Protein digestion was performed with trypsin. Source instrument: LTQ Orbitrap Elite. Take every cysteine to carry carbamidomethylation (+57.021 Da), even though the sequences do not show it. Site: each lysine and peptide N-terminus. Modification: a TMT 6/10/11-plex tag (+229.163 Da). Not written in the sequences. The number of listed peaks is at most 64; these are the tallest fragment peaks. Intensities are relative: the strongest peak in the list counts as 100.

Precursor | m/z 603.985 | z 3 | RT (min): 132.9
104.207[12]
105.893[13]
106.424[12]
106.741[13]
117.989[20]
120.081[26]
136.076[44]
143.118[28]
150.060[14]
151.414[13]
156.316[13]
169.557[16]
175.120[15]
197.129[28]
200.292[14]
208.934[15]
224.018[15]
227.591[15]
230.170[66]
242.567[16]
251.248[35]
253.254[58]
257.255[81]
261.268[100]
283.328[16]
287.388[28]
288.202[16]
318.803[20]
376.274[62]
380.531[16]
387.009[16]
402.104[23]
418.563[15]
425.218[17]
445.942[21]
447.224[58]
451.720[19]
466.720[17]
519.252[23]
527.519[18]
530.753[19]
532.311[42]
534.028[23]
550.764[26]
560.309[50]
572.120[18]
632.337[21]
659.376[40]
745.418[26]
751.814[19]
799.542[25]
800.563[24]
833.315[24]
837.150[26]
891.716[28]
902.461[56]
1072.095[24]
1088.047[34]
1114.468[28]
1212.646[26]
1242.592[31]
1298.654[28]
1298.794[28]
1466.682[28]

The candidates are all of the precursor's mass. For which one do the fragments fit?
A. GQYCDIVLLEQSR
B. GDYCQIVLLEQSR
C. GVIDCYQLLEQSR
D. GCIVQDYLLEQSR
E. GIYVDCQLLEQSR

Which one? D, GCIVQDYLLEQSR.

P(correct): 0.99
Marked peaks:
ion	m/z
imm(Y)	136.076
y1	175.120
tag ion	230.170
b2	447.224
y4	519.252
a3	532.311
b3	560.309
y5	632.337
b4	659.376
y6	745.418
b6	902.461